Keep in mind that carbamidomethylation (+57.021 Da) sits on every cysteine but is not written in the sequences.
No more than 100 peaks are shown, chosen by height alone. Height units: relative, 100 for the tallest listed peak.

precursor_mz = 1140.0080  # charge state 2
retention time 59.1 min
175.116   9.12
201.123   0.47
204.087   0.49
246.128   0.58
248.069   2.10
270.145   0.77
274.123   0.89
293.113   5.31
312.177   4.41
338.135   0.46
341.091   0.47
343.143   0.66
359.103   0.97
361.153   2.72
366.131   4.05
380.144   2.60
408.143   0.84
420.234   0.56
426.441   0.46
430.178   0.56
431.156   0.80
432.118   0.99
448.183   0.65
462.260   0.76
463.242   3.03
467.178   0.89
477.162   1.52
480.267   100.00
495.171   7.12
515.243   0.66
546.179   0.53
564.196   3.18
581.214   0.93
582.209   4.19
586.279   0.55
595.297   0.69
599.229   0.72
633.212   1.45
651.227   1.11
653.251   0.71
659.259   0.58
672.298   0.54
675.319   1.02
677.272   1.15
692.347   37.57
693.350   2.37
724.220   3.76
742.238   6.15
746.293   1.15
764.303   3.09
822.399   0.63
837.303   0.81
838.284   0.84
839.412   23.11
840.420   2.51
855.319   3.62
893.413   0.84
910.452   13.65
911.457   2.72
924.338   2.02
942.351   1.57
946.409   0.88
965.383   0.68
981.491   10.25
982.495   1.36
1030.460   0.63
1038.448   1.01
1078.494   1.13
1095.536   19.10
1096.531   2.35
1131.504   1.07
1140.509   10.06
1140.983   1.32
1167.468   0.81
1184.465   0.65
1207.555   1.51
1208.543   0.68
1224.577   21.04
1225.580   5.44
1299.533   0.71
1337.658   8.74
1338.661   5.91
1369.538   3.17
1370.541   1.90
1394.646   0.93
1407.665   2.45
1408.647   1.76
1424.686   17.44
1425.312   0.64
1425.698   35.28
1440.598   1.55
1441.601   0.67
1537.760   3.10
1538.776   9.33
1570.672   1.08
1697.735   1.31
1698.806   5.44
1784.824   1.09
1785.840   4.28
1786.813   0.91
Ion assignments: 175.116 (y1 +R), 312.177 (y2 +H), 480.267 (y4 +PA), 595.297 (y5 +D), 692.347 (y6 +P), 839.412 (y7 +F), 910.452 (y8 +A), 981.491 (y9 +A), 1095.536 (y10 +N), 1224.577 (y11 +E), 1337.658 (y12 +L), 1424.686 (y13 +S), 1537.760 (y14 +I), 1784.824 (y16 +SC), 366.131 (b3 +SDY), 495.171 (b4 +E), 582.209 (b5 +S), 742.238 (b6 +C), 855.319 (b7 +I), 942.351 (b8 +S), 1184.465 (b10 +LE), 1369.538 (b12 +NA), 1440.598 (b13 +A), 462.260 (y4-H2O), 463.242 (y4-NH3), 675.319 (y6-NH3), 822.399 (y7-NH3), 893.413 (y8-NH3), 1078.494 (y10-NH3), 1207.555 (y11-NH3), 1407.665 (y13-NH3), 1030.460 (y18-NH3++), 477.162 (b4-H2O), 564.196 (b5-H2O), 724.220 (b6-H2O), 837.303 (b7-H2O), 924.338 (b8-H2O), 338.135 (a3), 467.178 (a4), 1131.504 (prec-NH3++), 201.123 (IS internal), 246.128 (CI-CO internal), 248.069 (SC internal), 274.123 (CI internal), 293.113 (YE internal), 343.143 (SCI-H2O internal), 361.153 (SCI internal), 380.144 (YES internal), 408.143 (DYE internal), 448.183 (SCIS internal), 693.350 (y6 13C), 840.420 (y7 13C), 911.457 (y8 13C), 982.495 (y9 13C), 1096.531 (y10 13C), 1225.580 (y11 13C), 1338.661 (y12 13C), 1370.541 (b12 13C), 1441.601 (b13 13C)
Matches:
1) SDYESCISLENAAFPDPAHR (0.99)
Mods: only the fixed ones | Molecular formula: C97H143N27O35S | Calculated mass: 2277.9961 Da | Bonds covered: 16 of 19 | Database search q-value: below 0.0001 | Protein's organism: Sordaria macrospora | Order not fixed by the main ion series: S1-Y3, P17-A18

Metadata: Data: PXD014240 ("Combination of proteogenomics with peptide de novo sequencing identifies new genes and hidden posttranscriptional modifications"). Sample source (organism): Sordaria macrospora. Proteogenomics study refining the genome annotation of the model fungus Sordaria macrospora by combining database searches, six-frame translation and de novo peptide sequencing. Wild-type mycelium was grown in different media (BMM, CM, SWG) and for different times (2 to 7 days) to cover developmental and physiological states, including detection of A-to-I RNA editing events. Recorded for this sample: strain: R19027 (wild type); genotype: wild type; genome: PRJNA391581; material: mycelium; time: 7 days; medium: BMM liquid medium; method: trypsin digestion, pH 8. Digestion of the proteins employed trypsin.